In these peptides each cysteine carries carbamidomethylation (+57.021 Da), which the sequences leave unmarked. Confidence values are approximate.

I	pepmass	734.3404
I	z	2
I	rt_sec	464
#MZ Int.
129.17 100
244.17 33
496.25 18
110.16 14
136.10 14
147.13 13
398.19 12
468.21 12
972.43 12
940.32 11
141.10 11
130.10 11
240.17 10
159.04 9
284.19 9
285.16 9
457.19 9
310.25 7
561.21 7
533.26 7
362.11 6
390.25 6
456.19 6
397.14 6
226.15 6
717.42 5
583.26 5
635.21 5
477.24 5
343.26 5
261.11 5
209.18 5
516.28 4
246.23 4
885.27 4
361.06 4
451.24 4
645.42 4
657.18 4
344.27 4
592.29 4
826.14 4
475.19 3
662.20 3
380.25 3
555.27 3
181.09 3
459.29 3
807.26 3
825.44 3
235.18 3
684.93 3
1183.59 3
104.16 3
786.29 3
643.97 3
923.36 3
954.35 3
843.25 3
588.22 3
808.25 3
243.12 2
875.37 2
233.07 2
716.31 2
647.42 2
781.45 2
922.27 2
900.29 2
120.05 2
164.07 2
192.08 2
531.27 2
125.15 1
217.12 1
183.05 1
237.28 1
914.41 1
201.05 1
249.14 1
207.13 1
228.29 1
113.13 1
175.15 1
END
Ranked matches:
1) VGMAHPYESWYK, probability 95%
Modifications: none
Formula: C69H94N16O18S
Theoretical neutral mass: 1466.6653 Da
Precursor error: +0.7 ppm
Bond coverage: 6 of 11
Neutral mass: 1466.666 Da
Residues the ladder does not order: G2-A4, H5-P6, Y7-E8, S9-W10
Identified fragments: 147.13: y1 +K, 310.25: y2 +Y, 583.26: y4 +SW, 875.37: y6 +YE, 555.27: y8++ +HP, 684.93: y11++ +GMA, 885.27: b8, 129.17: a2, 468.21: a5, 496.25: b5 or y3, 972.43: y7 or b9, 104.16: imm. M, 110.16: imm. H, 136.10: imm. Y, 159.04: imm. W

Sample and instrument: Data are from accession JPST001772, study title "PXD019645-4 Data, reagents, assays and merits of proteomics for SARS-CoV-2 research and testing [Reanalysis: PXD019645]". The protease used was trypsin. Mass spectrometer used: Orbitrap Fusion Lumos. Fragment m/z values are accurate only to about 0.5.